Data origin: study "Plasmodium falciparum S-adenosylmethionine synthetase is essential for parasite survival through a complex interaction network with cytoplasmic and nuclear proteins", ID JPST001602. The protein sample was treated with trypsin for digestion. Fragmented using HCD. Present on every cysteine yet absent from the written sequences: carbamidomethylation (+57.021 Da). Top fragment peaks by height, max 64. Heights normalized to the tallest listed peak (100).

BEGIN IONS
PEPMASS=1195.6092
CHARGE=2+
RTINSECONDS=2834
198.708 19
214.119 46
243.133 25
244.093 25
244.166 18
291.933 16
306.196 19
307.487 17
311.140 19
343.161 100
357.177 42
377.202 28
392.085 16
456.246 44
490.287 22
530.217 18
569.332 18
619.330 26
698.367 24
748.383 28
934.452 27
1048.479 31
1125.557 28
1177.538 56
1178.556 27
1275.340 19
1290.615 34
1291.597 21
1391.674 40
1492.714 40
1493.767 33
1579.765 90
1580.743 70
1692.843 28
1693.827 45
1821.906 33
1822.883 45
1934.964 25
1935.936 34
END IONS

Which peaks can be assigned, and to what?
y3 +TEK = 377.202 | y4 +L = 490.287 | y5 +E = 619.330 | y6 +E = 748.383 | y7 +W = 934.452 | y8 +N = 1048.479 | y9 +E = 1177.538 | y10 +I = 1290.615 | y11 +T = 1391.674 | y12 +T = 1492.714 | y13 +S = 1579.765 | y14 +L = 1692.843 | y15 +E = 1821.906 | y16 +L = 1934.964 | b2 +VN = 214.119 | b3 +E = 343.161 | b4 +I = 456.246 | b5 +L = 569.332 | b6 +E = 698.367 | internal EI = 243.133 | internal NE = 244.093 | internal NEI = 357.177

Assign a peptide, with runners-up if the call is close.
VNEILELSTTIENWEELTEK
How sure: 99%

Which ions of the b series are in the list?
b2, b3, b4, b5 and b6.

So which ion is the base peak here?
m/z 343.161 is due to b3, that is, the first 3 residues (VNE), charge 1+.